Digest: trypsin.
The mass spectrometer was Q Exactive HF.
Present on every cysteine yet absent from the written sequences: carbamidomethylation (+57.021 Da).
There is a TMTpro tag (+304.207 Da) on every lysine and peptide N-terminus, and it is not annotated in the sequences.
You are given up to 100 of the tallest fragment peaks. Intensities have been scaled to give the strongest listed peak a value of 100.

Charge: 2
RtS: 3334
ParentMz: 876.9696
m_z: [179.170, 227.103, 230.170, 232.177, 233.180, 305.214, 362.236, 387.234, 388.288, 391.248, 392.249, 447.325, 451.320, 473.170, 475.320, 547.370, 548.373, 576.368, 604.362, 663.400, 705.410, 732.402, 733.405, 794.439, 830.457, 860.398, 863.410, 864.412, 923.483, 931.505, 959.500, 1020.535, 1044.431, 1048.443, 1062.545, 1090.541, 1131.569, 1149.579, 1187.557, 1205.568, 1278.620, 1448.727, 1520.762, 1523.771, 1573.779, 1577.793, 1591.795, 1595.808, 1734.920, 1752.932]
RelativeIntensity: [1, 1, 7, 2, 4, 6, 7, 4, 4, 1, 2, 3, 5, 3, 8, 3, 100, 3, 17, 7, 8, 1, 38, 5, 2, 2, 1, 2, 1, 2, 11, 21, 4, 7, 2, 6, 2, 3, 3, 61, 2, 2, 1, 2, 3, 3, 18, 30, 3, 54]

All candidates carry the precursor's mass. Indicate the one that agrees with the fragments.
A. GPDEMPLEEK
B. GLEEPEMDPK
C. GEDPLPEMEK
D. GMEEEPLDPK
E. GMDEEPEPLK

Pick B, GLEEPEMDPK.

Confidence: confident, 99%
Annotated peaks: {"y1": 451.320, "y2": 548.373, "y3": 663.400, "y4": 794.439, "y5": 923.483, "y6": 1020.535, "y7": 1149.579, "y8": 1278.620, "b1": 362.236, "b2": 475.320, "b3": 604.362, "b4": 733.405, "b5": 830.457, "b6": 959.500, "b7": 1090.541, "b8": 1205.568, "y7-H2O": 1131.569, "b8-H2O": 1187.557, "a2": 447.325, "a3": 576.368, "a4": 705.410, "a6": 931.505, "a7": 1062.545, "precursor": 1752.932, "int. EP": 227.103, "int. PEMD": 473.170, "cleaved tag": 305.214}